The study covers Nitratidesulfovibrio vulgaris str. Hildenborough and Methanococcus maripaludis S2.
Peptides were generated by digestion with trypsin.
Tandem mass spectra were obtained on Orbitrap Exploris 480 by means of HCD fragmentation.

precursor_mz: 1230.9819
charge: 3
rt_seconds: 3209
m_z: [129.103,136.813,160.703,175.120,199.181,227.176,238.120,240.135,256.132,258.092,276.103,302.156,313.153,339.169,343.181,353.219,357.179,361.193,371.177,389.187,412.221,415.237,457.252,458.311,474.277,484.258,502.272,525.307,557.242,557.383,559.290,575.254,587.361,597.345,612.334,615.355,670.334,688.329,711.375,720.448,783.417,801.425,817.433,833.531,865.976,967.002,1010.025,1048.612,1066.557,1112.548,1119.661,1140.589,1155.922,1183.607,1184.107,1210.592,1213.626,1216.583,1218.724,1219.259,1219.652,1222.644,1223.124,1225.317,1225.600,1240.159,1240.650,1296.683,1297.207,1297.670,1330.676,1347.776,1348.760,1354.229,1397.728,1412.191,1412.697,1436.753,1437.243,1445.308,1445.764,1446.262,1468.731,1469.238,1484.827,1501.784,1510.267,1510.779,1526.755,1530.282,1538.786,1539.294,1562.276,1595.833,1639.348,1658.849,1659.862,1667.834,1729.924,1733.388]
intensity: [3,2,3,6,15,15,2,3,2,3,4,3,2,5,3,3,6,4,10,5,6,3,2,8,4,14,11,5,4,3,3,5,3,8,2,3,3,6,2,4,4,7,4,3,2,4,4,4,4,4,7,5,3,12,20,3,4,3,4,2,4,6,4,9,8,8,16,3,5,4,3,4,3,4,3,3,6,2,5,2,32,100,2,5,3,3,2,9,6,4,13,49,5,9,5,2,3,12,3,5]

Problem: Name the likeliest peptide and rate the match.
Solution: IIMGSIGEPSNLISFLSSDASSHEVASQLYVGLLR 0.99

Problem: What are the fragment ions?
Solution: 1446.262 = y27++ 13C, 1445.764 = y27++, 1184.107 = y22++ 13C, 227.176 = b2, 199.181 = a2, 484.258 = b5-H2O, 1538.786 = y29++, 1183.607 = y22++, 502.272 = b5, 1225.317 = precursor-NH3+++, 597.345 = b6-H2O, 1240.159 = y23++, 458.311 = y4, 1119.661 = y10, 801.425 = b8, 175.120 = y1, 412.221 = internal-PSNL, 389.187 = internal-IMGS, 1437.243 = y27-NH3++, 525.307 = internal-PSNLI, 1048.612 = y9, 720.448 = y6, 1010.025 = y19++, 1530.282 = y29-NH3++, 1066.557 = y20++, 474.277 = a5, 1218.724 = y11, 1347.776 = y12, 783.417 = b8-H2O, 276.103 = internal-MGS, 615.355 = b6, 302.156 = internal-IMG, 1501.784 = y28-NH3++, 258.092 = internal-MGS-H2O, 1729.924 = y16, 1296.683 = y24++, 1484.827 = y13, 587.361 = a6, 415.237 = b4, 557.383 = y5, 833.531 = y7, 1510.267 = y28++, 612.334 = internal-PSNLIS, 1436.753 = y27-H2O++, 1658.849 = y32-NH3++

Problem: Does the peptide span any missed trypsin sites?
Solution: Count: 0.

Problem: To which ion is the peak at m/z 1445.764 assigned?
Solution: mz=1445.764; ion=y27++; description=the last 27 residues (PSNLISFLSSDASSHEVASQLYVGLLR), charge 2+

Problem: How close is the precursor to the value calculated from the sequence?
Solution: Theoretical m/z 1230.9731; mass error +7.2 ppm.

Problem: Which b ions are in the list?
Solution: b2, b4, b5, b6 and b8.